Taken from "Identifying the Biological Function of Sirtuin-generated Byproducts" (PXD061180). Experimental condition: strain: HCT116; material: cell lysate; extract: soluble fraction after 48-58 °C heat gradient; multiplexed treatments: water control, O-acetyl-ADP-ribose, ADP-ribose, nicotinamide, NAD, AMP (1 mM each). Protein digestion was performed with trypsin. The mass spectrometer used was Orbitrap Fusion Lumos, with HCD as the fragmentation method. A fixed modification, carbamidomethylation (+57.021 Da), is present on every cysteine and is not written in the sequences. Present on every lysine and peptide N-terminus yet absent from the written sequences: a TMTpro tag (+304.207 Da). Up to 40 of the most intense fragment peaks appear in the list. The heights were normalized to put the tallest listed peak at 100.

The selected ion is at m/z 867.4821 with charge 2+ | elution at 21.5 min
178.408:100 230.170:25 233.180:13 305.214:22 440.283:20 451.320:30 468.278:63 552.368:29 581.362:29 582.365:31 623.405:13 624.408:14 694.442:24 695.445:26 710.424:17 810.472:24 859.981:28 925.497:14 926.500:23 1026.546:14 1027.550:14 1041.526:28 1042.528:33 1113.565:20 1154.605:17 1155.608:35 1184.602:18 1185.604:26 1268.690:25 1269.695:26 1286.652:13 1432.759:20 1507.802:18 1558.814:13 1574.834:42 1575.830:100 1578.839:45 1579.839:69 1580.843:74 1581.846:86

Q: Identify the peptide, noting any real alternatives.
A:
1. YIGATDDAATK, very strong, 99%

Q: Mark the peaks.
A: cleaved tag at 305.214; a1 at 440.283; y1 at 451.320; b1 at 468.278; y2 at 552.368; b2 at 581.362; y3 at 623.405; y4 at 694.442; b5 at 810.472; b6 at 925.497

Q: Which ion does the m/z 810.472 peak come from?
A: Peak at m/z 810.472, assigned b5: the first 5 residues (YIGAT), charge 1+.

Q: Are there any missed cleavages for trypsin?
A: None were missed.

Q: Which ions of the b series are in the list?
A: b1, b2, b5 and b6.